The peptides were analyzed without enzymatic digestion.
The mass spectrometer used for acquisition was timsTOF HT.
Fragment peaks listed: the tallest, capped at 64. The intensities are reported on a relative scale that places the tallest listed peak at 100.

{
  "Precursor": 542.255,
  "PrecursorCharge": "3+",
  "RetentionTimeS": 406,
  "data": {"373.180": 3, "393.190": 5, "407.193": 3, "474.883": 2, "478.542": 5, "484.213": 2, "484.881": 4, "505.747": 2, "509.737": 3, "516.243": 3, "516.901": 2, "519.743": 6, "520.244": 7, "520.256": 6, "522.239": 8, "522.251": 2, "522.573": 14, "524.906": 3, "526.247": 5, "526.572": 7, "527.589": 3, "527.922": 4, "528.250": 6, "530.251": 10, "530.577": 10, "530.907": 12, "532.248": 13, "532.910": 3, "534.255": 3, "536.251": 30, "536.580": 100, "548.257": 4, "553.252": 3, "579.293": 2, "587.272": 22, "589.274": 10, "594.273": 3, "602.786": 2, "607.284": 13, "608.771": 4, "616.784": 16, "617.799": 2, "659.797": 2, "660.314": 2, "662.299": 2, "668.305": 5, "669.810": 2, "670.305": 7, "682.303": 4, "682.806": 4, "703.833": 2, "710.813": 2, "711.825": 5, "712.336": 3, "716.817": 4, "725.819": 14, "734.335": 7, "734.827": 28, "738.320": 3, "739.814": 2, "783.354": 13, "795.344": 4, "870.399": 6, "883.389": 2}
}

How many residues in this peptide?
It has 14 residues.

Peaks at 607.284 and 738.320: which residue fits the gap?
The gap amounts to 131.036; the matching residue is methionine (M) at residue mass 131.040.

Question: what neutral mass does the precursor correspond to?
Take the m/z, subtract 1.00728, multiply what remains by 3, and you get 1623.743 Da.

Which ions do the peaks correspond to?
393.190 -> y3 +MSR; 530.251 -> y4 +H; 587.272 -> y5 +G; 509.737 -> y9^2; 553.252 -> y10^2 +S; 670.305 -> y12^2 +SF; 734.827 -> y13^2 +E; 373.180 -> b3 +RES; 520.256 -> b4 +F; 607.284 -> b5 +S; 738.320 -> b6 +M; 795.344 -> b7 +G; 519.743 -> b9^2 +SR; 548.257 -> b10^2 +G; 616.784 -> b11^2 +H; 682.303 -> b12^2 +M; 725.819 -> b13^2 +S; 407.193 -> y7-NH3^2; 870.399 -> y8-NH3; 589.274 -> b5-H2O; 716.817 -> b13-H2O^2; 536.251 -> prec-H2O^3; 536.580 -> prec-NH3^3; 520.244 -> b9^2 13C; 682.806 -> b12^2 13C

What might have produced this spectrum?
RESFSMGSRGHMSR, probability 0.99

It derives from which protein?
Seminal vesicle secretory protein 4 (Svs4, P18419), residues 36 to 49.